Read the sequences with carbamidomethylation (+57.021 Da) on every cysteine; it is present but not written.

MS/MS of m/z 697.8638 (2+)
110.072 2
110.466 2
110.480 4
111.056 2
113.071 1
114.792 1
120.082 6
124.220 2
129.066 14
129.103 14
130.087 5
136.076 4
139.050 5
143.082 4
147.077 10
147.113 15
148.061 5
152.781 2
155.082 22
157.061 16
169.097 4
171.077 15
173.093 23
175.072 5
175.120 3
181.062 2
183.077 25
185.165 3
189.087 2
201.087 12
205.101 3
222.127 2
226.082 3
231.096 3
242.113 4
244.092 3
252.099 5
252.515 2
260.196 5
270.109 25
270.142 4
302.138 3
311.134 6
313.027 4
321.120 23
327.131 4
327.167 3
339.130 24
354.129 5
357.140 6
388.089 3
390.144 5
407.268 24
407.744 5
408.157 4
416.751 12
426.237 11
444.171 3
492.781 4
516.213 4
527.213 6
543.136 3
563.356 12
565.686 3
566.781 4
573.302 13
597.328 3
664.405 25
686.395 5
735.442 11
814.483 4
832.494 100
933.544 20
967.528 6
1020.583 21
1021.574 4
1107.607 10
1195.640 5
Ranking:
- EASSSTPATGVFLK, probability 0.99
PTMs: none; Elemental formula: C61H99N15O22; Matched intensity: 66%; Bonds covered: 11 of 13; Taxon: Homo sapiens; Order not fixed by the main ion series: E1-A2, G10-V11
Fragment annotation:
mz,ion
147.113,y1
260.196,y2
407.268,y3
563.356,y5
664.405,y6
735.442,y7
832.494,y8
416.751,y8 2+
933.544,y9
1020.583,y10
1107.607,y11
201.087,b2
129.103,y1-H2O
130.087,y1-NH3
814.483,y8-H2O
407.744,y8-H2O 2+
183.077,b2-H2O
270.109,b3-H2O
357.140,b4-H2O
444.171,b5-H2O
173.093,a2
147.077,internal SS-CO
157.061,internal SS-H2O
169.097,internal PA
171.077,internal ST-H2O
175.072,internal SS
189.087,internal ST
327.167,internal PATG
426.237,internal PATGV
573.302,internal PATGVF
120.082,F immonium

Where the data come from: Origin (species): Homo sapiens. MS/MS fragmentation: HCD.